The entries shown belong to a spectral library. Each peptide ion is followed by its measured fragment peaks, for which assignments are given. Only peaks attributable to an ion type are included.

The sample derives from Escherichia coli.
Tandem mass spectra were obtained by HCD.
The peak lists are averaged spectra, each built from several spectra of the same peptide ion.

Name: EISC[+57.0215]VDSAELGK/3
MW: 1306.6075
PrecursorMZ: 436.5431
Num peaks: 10
187.107 116 y2-NH3
204.134 133 y2
215.139 999 a2
225.122 87 b2-H2O
243.133 115 b2
312.155 137 b3-H2O
317.217 225 y3
604.334 127 y6
719.360 720 y7
818.423 307 y8
Posterior probability: 0.99